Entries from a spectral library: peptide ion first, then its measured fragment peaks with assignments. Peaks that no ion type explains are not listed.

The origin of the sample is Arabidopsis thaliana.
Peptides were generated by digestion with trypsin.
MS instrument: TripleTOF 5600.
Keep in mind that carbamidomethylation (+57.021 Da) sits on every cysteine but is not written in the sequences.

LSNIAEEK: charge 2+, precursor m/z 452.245
147.114	6	y1
173.130	10	a2
201.128	11	b2
258.145	9	y2-18
276.156	15	y2
297.159	4	b3-18
315.169	16	b3
330.133	3	internal AEE
386.206	2	internal SNIA
387.192	12	y3-18
400.261	8	a4
405.198	8	y3
428.247	5	b4
476.239	36	y4
589.323	16	y5
686.344	7	y6-17
703.368	73	y6
772.400	7	y7-18
773.380	7	y7-17
790.395	100	y7
P(correct): 0.99

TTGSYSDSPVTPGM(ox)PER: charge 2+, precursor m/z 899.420
242.118	16	b3-18
401.207	49	y3
492.203	16	b5-18
548.248	24	y4
702.323	81	y6
739.367	16	y7-64
995.419	18	b10
999.493	100	y9
1022.526	48	y10-64
1078.463	16	b11-18
1086.539	40	y10
1096.483	16	b11
1201.532	32	y11
1288.559	35	y12
P(correct): 0.98

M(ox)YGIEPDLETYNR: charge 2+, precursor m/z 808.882
283.114	28	a2
311.107	20	b2
368.126	17	b3
453.220	17	a4
481.222	8	b4
795.406	24	y6
910.434	8	y7
990.447	6	y8-17
1007.472	100	y8
1118.534	14	y9-18
1136.522	54	y9
1249.628	12	y10
1306.637	34	y11
1469.708	11	y12
P(correct): 0.99